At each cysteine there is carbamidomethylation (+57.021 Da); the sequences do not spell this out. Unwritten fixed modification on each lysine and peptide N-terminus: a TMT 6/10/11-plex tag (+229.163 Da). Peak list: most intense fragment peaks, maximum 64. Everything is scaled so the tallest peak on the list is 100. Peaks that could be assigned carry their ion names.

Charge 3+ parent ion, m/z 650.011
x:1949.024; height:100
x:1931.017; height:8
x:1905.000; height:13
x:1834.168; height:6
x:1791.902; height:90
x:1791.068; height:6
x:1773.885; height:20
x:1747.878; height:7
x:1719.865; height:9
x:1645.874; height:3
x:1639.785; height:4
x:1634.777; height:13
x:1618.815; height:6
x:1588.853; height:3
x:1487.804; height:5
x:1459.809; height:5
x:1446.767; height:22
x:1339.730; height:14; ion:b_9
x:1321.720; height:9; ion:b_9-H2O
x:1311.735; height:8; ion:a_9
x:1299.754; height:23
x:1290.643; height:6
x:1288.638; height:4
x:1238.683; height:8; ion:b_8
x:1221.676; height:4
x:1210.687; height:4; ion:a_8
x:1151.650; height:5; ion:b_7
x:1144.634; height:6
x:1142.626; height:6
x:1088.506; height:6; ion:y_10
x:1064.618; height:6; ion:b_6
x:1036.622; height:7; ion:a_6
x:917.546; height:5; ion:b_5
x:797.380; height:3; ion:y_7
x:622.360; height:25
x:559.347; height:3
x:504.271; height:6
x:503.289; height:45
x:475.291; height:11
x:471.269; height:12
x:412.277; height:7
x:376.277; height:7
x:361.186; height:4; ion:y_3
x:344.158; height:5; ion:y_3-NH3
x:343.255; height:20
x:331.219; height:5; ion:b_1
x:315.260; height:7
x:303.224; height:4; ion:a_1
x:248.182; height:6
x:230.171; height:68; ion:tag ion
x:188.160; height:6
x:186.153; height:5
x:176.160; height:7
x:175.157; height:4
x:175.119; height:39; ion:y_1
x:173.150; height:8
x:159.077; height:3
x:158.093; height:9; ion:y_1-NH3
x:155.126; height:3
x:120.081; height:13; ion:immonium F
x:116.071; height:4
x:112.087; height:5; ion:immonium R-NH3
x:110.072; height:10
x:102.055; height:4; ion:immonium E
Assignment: TGDKGFSSTFTGER
How sure: 0.99
Calculated monoisotopic mass: 1947.0104 Da | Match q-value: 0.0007 | Organism: Homo sapiens | Observed mass: 1947.011 Da

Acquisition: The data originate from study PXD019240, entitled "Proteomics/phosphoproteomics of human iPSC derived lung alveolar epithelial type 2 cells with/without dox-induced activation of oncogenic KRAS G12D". The sample was sourced from Homo sapiens. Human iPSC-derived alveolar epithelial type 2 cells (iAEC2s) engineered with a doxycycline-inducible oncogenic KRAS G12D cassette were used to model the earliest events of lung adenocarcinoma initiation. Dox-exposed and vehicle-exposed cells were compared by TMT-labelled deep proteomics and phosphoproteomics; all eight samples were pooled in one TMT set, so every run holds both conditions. Sample details: strain: iPSC line with NKX2-1 GFP and SFTPC tdTomato reporters; material: iPSC-derived alveolar epithelial type 2 cells; genotype: doxycycline-inducible KRAS G12D in AAVS1; extract: whole proteome; tmt mix: doxycycline vs vehicle. The protease here was trypsin. Instrument | Q Exactive HF-X. Processing: isotope clusters collapsed and converted to charge 1; other peaks left as measured.